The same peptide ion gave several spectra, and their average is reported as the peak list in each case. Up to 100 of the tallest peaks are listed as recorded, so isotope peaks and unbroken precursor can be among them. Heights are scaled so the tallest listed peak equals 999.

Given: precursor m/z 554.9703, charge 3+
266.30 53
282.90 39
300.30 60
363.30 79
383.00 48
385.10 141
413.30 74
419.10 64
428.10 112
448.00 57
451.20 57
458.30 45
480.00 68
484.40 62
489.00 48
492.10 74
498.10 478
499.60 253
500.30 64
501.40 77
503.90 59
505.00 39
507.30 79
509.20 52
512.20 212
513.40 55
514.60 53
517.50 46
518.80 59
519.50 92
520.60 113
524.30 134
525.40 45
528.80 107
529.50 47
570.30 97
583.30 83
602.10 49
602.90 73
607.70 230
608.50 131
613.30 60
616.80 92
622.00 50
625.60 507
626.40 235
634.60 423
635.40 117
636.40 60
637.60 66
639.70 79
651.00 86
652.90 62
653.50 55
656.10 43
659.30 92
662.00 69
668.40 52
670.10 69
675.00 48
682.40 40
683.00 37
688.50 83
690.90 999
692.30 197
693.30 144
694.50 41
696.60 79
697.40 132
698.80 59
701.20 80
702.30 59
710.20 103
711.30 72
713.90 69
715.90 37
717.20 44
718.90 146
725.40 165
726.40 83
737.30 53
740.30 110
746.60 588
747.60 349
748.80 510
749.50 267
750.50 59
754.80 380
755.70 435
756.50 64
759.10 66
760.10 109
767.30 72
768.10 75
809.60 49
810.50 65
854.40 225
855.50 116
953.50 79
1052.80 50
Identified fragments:
y3: 385.10
y4: 498.10
y6: 725.40
y7: 854.40
y7++: 428.10
y8: 953.50
y9++: 570.30
y10++: 634.60
y11++: 690.90
y12++: 754.80
b5: 524.30
b6: 710.20
b10++: 583.30
b6-H2O: 692.30
b5 13C: 525.40
y6 13C: 726.40
y7 13C: 855.50
Peptide call: GPQIQWVENILTHK (prob. 99%)
PTMs: none | Calculated mass: 1661.8889 Da | Intensity explained: 31% | Bond coverage: 9 of 13 | Source protein: m7GpppX diphosphatase (nhm1, Q9P7C9) | Residues: 137-150 | Organism: Schizosaccharomyces pombe | Order not fixed by the main ion series: G1-P2, N9-I10, T12-K14

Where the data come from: The sample derives from Schizosaccharomyces pombe. Precursor fragmentation: CID. Fragment tolerance: 0.5 m/z.